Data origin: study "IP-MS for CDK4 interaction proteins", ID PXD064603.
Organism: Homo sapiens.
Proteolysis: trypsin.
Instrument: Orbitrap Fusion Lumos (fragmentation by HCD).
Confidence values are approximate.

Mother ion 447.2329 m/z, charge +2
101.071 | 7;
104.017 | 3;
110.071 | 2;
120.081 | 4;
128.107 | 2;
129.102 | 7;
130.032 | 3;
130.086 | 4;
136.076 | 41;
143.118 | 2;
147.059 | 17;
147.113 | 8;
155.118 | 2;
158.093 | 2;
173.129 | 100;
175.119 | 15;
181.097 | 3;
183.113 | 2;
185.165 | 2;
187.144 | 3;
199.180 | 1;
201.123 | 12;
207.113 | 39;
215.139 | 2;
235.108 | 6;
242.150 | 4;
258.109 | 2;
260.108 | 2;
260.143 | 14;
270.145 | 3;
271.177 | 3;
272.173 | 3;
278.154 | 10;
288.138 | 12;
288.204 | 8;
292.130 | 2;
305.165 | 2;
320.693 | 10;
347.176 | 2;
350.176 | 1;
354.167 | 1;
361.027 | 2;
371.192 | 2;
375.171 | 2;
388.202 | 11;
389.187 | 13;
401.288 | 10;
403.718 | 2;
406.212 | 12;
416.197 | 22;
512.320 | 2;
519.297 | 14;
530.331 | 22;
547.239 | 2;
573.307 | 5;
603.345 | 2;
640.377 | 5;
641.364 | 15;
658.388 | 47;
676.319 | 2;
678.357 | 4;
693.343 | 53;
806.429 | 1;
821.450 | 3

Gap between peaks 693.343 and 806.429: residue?
The interval measures 113.086 and matches leucine or isoleucine (L/I), residue mass 113.084.

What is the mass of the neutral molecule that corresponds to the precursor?
Subtract 1.00728 from the m/z and multiply the result by 2: 892.451 Da.

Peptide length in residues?
The peptide is 7 residues long.

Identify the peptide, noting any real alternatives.
1. SLC[+71.0371]IQMK, 90%

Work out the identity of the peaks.
imm Q 101.071
y1-H2O 129.102
y1-NH3 130.086
y1 147.113
a2 173.129
b2-H2O 183.113
b2 201.123
y2-H2O 260.143
y2 278.154
y5++ 347.176
b3 375.171
y3-H2O 388.202
y3-NH3 389.187
y6++ 403.718
y3 406.212
internal C[+71.0371]IQ 416.197
y4 519.297
internal C[+71.0371]IQM 547.239
y5-NH3 676.319
y5 693.343
y6 806.429